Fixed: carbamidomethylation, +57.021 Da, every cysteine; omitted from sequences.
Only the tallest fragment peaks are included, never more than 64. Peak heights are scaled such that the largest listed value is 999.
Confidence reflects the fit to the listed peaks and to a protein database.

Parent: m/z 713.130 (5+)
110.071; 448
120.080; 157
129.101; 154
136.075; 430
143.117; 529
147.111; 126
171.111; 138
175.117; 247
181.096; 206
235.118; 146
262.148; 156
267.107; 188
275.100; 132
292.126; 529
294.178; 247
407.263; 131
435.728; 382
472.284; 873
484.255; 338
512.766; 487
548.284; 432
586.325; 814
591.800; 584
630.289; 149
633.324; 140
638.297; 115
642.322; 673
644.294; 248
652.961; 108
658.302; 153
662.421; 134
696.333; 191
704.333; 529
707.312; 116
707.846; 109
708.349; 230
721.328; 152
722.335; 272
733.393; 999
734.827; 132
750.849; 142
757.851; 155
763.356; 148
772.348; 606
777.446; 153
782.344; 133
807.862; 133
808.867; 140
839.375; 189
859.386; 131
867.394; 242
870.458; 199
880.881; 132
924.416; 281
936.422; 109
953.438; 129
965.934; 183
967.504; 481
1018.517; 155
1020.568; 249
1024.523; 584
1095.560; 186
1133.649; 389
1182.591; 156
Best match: [Acetyl]-GLTEGLHGFHVHEFGDNTAGCTSAGPHFNPLSR (0.90)
PTMs: acetylation on the N-terminus | Molecular formula: C155H225N47O49S | Cleavages seen: 13 of 32 | From protein: Superoxide dismutase [Cu-Zn] (SOD1, P00441) | Neutral mass: 3560.614 Da | Order taken from the database: G1-A19, P30-L31
Ions assigned:
imm. H	110.071
imm. F	120.080
int GL-CO	143.117
int GL	171.111
y1	175.117
int PH	235.118
y2	262.148
int HE	267.107
y7 2+	435.728
y4	472.284
y8 2+	484.255
y9 2+	512.766
y10 2+	548.284
y5	586.325
y11 2+	591.800
y12-H2O 2+	633.324
y12 2+	642.322
y13 2+	722.335
y6	733.393
y14 2+	750.849
y7	870.458
b17-H2O 2+	936.422
y8	967.504
y9	1024.523
y10	1095.560
y11	1182.591

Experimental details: Sample organism: Homo sapiens. Enzyme used for proteolysis: trypsin. Fragment ions were generated by HCD.